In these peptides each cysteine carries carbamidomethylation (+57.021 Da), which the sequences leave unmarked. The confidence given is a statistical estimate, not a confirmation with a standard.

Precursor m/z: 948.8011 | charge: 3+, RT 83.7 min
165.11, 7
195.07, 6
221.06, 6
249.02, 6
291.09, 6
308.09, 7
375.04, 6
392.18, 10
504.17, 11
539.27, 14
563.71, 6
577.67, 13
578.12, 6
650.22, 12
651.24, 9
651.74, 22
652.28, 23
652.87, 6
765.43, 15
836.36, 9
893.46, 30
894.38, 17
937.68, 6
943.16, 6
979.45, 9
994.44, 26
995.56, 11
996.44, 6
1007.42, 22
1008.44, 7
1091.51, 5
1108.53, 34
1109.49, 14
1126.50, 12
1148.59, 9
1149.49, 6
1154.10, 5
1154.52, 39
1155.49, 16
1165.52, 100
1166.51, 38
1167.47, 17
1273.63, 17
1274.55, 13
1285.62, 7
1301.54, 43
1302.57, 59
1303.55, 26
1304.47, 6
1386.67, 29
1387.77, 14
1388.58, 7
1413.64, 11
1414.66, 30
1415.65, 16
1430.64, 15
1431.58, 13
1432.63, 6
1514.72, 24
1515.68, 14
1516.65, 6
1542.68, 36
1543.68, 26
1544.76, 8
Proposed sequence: FCADRPFLFFIQHGNTGAILFCGR (99%)
Modifications: only the fixed ones; Molecular formula: C131H190N36O32S2; Precursor mass error: +0.9 ppm; Cleavages seen: 16 of 23; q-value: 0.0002; Neutral mass: 2843.381 Da; Order not shown by the fragments: F1-C2, A3-R5, P6-L8, C22-R24
Peak assignments:
165.11, 7 (none)
195.07, 6 (none)
221.06, 6 (none)
249.02, 6 (none)
291.09, 6 (none)
308.09, 7 (b2)
375.04, 6 (y3-NH3)
392.18, 10 (y3)
504.17, 11 (b8^2+)
539.27, 14 (y4)
563.71, 6 (none)
577.67, 13 (b9^2+)
578.12, 6 (none)
650.22, 12 (b5)
651.24, 9 (none)
651.74, 22 (y12^2+ or b10^2+)
652.28, 23 (y5)
652.87, 6 (none)
765.43, 15 (y6)
836.36, 9 (y7)
893.46, 30 (y8)
894.38, 17 (none)
937.68, 6 (none)
943.16, 6 (none)
979.45, 9 (a8)
994.44, 26 (y9)
995.56, 11 (y9 iso1)
996.44, 6 (none)
1007.42, 22 (b8)
1008.44, 7 (b8 iso1)
1091.51, 5 (y10-NH3)
1108.53, 34 (y10)
1109.49, 14 (y10 iso1)
1126.50, 12 (a9)
1148.59, 9 (y11-NH3)
1149.49, 6 (y11-NH3 iso1)
1154.10, 5 (none)
1154.52, 39 (b9)
1155.49, 16 (b9 iso1)
1165.52, 100 (y11)
1166.51, 38 (y11 iso1)
1167.47, 17 (none)
1273.63, 17 (a10)
1274.55, 13 (none)
1285.62, 7 (y12-NH3)
1301.54, 43 (b10)
1302.57, 59 (y12)
1303.55, 26 (y12 iso1)
1304.47, 6 (none)
1386.67, 29 (a11)
1387.77, 14 (none)
1388.58, 7 (none)
1413.64, 11 (y13-NH3)
1414.66, 30 (b11)
1415.65, 16 (b11 iso1)
1430.64, 15 (y13)
1431.58, 13 (y13 iso1)
1432.63, 6 (none)
1514.72, 24 (a12)
1515.68, 14 (none)
1516.65, 6 (none)
1542.68, 36 (b12)
1543.68, 26 (none)
1544.76, 8 (none)

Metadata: Enzyme used for proteolysis: trypsin. How were the ions fragmented? By HCD. Expect fragment mass errors of up to 0.5 m/z.